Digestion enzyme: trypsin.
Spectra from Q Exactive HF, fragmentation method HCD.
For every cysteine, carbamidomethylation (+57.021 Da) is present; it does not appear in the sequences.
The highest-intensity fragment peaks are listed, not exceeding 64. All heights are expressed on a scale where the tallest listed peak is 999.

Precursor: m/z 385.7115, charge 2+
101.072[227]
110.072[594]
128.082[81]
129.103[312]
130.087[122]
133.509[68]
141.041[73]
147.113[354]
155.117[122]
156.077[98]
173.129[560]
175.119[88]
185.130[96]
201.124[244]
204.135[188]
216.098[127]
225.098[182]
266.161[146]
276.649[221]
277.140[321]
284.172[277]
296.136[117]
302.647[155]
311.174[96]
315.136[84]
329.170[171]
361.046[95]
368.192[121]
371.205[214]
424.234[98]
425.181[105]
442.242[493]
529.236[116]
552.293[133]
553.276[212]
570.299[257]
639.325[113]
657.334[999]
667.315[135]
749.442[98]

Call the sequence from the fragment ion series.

The precursor at m/z 385.7115, charge 2+, has a neutral mass of 769.408 Da.

Starting from water plus a proton (19.018), the y series reads from the C-terminus:
y1 147.113: +128.095 = K
y2 284.172: +137.059 = H
y3 371.205: +87.033 = S
y4 442.242: +71.037 = A
y5 570.299: +128.057 = Q
y6 657.334: +87.035 = S
Remainder from the last y ion to MH+: 113.08 = L/I

The match is the peptide LSQASHK. Its calculated mass is 769.408 Da. Telling L from I takes more than these masses.

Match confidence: 0.99
Explained peaks: 101.072 immonium Q, 110.072 immonium H, 129.103 y1-H2O, 130.087 y1-NH3, 147.113 y1, 173.129 a2, 201.124 b2, 216.098 internal SQ, 225.098 internal SH, 266.161 y2-H2O, 276.649 y5-H2O²⁺, 277.140 y5-NH3²⁺, 284.172 y2, 296.136 internal ASH, 311.174 b3-H2O, 329.170 y6²⁺, 371.205 y3, 424.234 y4-H2O, 442.242 y4, 552.293 y5-H2O, 553.276 y5-NH3, 570.299 y5, 639.325 y6-H2O, 657.334 y6